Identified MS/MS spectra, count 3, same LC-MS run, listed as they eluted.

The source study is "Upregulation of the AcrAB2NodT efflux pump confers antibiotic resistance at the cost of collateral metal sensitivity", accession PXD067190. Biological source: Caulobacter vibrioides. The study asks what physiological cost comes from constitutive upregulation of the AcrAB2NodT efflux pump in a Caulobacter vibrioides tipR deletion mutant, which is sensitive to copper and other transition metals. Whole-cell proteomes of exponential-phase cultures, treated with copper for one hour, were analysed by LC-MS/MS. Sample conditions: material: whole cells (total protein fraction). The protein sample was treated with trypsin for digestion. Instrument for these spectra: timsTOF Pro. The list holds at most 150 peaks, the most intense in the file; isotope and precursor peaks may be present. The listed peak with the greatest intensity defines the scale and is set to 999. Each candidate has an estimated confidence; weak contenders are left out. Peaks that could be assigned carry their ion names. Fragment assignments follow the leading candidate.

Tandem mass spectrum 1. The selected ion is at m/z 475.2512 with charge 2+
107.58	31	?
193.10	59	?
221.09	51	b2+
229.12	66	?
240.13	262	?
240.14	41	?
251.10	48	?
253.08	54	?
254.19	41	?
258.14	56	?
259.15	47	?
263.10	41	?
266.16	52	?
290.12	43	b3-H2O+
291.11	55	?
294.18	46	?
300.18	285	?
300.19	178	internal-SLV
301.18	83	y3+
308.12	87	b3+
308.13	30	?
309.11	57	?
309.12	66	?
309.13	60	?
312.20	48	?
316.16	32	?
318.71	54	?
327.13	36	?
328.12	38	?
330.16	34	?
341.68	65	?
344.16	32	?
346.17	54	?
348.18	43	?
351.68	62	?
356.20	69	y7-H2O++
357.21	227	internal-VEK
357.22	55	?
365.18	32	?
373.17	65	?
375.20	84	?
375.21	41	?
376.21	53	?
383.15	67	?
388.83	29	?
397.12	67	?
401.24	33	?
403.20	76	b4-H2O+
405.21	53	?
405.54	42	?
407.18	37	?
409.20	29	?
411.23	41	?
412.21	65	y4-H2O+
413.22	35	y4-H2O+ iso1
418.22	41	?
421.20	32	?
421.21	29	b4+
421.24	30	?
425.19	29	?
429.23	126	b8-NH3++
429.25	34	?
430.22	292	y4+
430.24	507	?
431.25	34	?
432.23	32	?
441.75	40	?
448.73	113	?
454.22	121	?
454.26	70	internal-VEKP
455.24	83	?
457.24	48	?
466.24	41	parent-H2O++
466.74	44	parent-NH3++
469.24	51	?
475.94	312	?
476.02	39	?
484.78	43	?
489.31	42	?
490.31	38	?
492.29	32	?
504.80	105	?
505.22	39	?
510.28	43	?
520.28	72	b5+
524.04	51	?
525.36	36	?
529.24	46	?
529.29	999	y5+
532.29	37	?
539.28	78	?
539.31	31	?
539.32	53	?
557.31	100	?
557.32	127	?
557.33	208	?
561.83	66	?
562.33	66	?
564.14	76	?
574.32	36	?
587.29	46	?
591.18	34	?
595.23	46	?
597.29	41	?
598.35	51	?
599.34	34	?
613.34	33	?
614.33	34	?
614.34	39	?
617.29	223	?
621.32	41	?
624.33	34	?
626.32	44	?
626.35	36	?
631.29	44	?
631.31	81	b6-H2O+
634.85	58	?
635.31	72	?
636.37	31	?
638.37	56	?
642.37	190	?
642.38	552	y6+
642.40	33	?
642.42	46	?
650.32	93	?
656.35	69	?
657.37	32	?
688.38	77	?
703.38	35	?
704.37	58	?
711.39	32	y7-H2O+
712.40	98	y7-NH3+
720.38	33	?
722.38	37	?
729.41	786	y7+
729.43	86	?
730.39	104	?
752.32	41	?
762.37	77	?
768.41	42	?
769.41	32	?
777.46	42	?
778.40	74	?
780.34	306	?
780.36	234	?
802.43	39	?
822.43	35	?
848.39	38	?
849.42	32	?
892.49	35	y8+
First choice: GYSLVEKPG (prob. 95%)
Intensity explained: 33% | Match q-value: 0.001

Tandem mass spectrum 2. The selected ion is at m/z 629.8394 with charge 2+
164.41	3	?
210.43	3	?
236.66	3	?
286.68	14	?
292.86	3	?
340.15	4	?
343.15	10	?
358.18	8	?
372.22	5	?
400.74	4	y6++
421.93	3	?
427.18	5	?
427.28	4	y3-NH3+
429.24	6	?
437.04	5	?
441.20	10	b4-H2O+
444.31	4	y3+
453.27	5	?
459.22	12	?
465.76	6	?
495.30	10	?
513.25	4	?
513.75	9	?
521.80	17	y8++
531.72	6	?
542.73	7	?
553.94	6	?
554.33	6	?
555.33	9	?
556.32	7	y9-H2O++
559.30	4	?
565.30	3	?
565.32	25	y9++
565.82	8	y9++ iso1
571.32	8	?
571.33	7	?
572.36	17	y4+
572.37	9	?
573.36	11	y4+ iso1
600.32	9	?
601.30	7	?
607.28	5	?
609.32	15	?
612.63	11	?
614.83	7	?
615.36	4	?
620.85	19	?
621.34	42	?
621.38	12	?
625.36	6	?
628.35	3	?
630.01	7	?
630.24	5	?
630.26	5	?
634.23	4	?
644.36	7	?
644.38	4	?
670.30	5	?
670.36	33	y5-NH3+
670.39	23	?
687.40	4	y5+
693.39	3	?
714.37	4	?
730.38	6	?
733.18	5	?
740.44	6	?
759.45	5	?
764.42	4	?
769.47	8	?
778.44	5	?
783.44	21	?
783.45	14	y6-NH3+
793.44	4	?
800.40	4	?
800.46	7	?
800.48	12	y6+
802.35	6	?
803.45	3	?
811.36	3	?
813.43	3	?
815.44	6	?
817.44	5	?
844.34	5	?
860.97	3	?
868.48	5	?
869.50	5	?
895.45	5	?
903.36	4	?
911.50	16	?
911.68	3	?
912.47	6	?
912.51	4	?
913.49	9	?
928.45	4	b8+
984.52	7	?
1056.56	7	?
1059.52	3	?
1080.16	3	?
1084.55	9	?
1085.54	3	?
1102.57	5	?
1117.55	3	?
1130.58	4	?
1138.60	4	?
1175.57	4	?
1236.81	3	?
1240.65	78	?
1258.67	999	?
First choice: ESIELDQIRR (prob. 90%)
Intensity explained: 9% | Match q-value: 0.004

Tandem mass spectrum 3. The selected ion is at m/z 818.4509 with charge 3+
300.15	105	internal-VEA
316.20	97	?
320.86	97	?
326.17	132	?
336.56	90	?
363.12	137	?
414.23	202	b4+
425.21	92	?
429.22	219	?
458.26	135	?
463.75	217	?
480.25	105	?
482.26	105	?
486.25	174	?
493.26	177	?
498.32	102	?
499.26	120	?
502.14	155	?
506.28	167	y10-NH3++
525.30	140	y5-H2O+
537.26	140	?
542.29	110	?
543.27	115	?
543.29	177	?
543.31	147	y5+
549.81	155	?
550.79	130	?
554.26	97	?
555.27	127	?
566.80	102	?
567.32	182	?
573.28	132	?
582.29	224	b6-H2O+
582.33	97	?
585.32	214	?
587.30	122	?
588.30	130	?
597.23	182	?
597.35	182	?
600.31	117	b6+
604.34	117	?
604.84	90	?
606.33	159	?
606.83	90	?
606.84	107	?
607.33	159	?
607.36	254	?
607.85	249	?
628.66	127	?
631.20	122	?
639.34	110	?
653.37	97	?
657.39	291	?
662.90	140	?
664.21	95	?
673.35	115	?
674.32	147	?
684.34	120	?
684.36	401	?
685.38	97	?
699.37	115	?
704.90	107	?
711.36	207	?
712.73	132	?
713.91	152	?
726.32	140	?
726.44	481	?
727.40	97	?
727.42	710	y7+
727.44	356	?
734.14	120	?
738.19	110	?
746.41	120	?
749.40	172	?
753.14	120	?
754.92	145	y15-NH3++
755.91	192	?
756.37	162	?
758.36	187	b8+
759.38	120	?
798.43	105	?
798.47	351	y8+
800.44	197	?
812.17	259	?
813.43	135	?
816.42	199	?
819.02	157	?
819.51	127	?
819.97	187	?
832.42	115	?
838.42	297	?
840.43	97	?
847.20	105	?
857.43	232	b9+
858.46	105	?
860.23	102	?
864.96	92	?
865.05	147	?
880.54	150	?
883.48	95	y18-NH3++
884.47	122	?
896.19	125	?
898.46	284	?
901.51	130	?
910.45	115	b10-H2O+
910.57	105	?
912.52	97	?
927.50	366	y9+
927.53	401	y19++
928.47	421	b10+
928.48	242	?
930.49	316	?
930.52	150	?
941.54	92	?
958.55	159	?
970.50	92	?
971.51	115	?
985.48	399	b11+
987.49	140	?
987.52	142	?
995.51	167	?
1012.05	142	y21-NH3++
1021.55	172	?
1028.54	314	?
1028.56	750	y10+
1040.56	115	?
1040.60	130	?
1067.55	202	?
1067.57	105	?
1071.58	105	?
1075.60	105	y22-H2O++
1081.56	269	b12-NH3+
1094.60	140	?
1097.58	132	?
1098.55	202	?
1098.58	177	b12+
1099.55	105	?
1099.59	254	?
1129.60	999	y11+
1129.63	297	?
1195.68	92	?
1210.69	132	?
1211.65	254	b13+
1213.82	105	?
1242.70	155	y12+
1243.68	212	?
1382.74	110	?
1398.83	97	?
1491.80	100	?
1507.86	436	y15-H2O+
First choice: TALQN[+0.9840]AASVAGLLITTEAAIVEAPK (prob. 95%)
Intensity explained: 29% | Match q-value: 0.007